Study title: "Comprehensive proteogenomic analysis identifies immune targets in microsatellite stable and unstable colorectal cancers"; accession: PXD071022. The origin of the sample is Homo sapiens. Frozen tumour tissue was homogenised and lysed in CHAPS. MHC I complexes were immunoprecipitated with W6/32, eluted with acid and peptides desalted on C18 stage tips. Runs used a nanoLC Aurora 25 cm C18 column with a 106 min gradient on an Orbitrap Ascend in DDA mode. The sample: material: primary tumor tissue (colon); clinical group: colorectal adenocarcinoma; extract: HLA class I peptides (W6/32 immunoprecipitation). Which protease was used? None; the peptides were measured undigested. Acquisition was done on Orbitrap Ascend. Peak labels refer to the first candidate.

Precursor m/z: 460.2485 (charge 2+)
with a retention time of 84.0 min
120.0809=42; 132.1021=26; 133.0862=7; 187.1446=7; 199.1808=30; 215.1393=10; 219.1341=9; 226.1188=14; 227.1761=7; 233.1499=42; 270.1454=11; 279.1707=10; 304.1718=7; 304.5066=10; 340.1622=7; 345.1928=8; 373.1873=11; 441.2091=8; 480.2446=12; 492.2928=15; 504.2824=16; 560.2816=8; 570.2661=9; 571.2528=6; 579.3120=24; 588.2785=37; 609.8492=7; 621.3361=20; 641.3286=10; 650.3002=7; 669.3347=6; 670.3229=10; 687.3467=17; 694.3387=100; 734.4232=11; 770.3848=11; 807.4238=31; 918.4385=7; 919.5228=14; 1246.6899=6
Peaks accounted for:
| m/z | ion |
|---|---|
| 120.0809 | F immonium |
| 233.1499 | y2 |
| 588.2785 | b6 |
| 132.1021 | y1 |
| 687.3467 | b7 |
| 226.1188 | int PAG |
| 770.3848 | b8-H2O |
| 270.1454 | b3 |
| 215.1393 | y2-H2O |
| 670.3229 | b7-NH3 |
| 570.2661 | b6-H2O |
| 441.2091 | b5 |
| 560.2816 | a6 |
| 340.1622 | int PAGN |
| 571.2528 | b6-NH3 |
| 669.3347 | b7-H2O |
ID: TPAGNFVTL
Est. probability: 0.98
Mods: none | Elemental formula: C42H66N10O13 | Calculated mass: 918.4811 Da | Intensity explained: 41% | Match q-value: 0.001 | Source protein: Nicotinamide phosphoribosyltransferase (NAMPT, P43490) | Organism: Homo sapiens | Precursor neutral mass: 918.482 Da